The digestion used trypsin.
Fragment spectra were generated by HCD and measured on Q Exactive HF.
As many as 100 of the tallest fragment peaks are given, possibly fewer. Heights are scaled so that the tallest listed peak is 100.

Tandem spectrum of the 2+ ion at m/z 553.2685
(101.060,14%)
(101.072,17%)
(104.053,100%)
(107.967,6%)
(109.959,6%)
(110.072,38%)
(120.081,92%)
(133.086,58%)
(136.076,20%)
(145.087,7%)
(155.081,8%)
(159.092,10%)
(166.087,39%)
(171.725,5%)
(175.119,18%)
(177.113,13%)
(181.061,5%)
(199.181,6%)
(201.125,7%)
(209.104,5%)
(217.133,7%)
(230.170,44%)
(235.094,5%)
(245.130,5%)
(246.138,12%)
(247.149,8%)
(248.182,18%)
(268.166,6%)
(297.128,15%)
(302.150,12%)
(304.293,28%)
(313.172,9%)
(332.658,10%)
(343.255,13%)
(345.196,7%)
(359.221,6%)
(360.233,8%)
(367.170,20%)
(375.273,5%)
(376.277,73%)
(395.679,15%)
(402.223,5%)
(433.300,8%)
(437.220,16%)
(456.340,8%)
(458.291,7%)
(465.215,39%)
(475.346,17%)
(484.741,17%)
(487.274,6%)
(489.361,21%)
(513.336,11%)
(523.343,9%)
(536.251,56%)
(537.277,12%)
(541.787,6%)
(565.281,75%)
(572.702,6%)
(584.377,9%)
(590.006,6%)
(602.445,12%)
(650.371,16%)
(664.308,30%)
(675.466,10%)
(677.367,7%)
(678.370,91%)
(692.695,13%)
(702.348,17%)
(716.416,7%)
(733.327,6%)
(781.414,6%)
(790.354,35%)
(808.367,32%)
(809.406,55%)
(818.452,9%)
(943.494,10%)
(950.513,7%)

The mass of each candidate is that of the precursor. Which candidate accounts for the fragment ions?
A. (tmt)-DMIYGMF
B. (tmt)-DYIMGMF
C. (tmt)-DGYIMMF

C ((tmt)-DGYIMMF). b and y ion matches: 4 for A, 4 for B and 7 for C.

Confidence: probable, 95%
Peaks accounted for: 104.053 = immonium M, 120.081 = immonium F, 136.076 = immonium Y, 166.087 = y1, 230.170 = intact tag, 297.128 = y2, 345.196 = b1, 402.223 = b2, 465.215 = int. GYIM, 537.277 = a3, 565.281 = b3, 650.371 = a4, 678.370 = b4, 781.414 = a5, 809.406 = b5